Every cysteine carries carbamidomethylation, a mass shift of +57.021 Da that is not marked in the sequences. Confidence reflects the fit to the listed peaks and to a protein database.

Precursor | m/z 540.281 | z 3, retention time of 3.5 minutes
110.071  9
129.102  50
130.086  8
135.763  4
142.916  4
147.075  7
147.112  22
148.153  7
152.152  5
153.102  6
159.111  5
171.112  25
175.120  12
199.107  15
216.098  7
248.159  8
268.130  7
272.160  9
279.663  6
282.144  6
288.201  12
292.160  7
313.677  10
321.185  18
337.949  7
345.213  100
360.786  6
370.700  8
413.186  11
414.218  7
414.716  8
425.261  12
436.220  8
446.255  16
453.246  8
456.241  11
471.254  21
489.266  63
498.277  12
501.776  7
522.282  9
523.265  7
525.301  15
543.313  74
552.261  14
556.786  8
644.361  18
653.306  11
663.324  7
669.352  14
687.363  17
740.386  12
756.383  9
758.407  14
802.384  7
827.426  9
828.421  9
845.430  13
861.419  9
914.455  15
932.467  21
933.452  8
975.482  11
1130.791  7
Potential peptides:
1. KSVSSPTSSNTPTPTK, 99%
Chemical formula: C67H115N19O27
Calculated mass: 1617.8210 Da
Intensity explained: 67%
Bonds covered: 10 of 15
Order taken from the database: K1-S5, P6-T7
Peak identities:
110.071  9 = ?
129.102  50 = y1-H2O
130.086  8 = y1-NH3
135.763  4 = ?
142.916  4 = ?
147.075  7 = ?
147.112  22 = y1
148.153  7 = ?
152.152  5 = ?
153.102  6 = ?
159.111  5 = ?
171.112  25 = ?
175.120  12 = ?
199.107  15 = b2-NH3
216.098  7 = int NT
248.159  8 = y2
268.130  7 = ?
272.160  9 = y5++
279.663  6 = ?
282.144  6 = ?
288.201  12 = ?
292.160  7 = ?
313.677  10 = y6-H2O++
321.185  18 = ?
337.949  7 = ?
345.213  100 = y3
360.786  6 = ?
370.700  8 = y7-H2O++
413.186  11 = ?
414.218  7 = y8-H2O++
414.716  8 = ?
425.261  12 = ?
436.220  8 = ?
446.255  16 = y4
453.246  8 = ?
456.241  11 = ?
471.254  21 = b5-H2O
489.266  63 = b5
498.277  12 = ?
501.776  7 = ?
522.282  9 = ?
523.265  7 = ?
525.301  15 = y5-H2O
543.313  74 = y5
552.261  14 = ?
556.786  8 = y11-H2O++
644.361  18 = y6
653.306  11 = ?
663.324  7 = ?
669.352  14 = b7-H2O
687.363  17 = b7
740.386  12 = y7-H2O
756.383  9 = b8-H2O
758.407  14 = y7
802.384  7 = ?
827.426  9 = y8-H2O
828.421  9 = y8-NH3
845.430  13 = y8
861.419  9 = b9
914.455  15 = y9-H2O
932.467  21 = y9
933.452  8 = ?
975.482  11 = b10
1130.791  7 = ?

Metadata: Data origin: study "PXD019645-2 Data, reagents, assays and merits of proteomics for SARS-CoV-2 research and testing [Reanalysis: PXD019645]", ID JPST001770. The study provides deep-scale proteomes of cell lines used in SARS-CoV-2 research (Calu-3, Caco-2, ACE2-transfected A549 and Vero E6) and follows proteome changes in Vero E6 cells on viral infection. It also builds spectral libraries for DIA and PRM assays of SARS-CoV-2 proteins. Protease used: trypsin. Analysis was carried out on Orbitrap Fusion Lumos.